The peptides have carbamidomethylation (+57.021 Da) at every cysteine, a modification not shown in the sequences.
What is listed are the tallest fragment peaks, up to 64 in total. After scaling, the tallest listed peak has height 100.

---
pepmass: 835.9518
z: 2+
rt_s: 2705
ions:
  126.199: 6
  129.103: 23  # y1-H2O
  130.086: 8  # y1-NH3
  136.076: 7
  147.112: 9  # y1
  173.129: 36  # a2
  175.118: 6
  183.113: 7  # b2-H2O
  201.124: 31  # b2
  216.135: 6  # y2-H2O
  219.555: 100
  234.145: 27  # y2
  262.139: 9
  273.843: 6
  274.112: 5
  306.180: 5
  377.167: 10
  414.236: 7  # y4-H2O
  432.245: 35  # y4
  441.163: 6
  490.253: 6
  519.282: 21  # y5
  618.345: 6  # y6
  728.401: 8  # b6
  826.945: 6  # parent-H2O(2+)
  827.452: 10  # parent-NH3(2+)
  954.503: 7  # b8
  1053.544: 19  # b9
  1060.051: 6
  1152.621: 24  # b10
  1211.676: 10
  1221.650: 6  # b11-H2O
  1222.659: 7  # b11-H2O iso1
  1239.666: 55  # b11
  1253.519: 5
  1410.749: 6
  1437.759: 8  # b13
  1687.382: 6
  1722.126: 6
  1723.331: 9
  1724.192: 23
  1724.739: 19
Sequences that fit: {"TVEELRPEVVSPTSK": "99%"}
Mods: none
Elemental formula: C72H123N19O26
Mass error: +0.2 ppm
Explained intensity: 59%
Backbone bonds with an ion: 8 of 14
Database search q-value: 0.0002
Protein match: Small ribosomal subunit protein RACK1 (Rack1, O18640)
Location: 267-281
Measured neutral mass: 1669.889 Da
Order not fixed by the main ion series: T1-V2, E3-R6, P7-E8, P12-T13

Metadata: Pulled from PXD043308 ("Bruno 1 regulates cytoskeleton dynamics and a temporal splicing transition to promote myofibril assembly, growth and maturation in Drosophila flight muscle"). The sample was prepared from Drosophila melanogaster. The sample: material: flight muscle. The digestion used trypsin. Fragmentation was carried out by HCD, with Q Exactive HF as the instrument.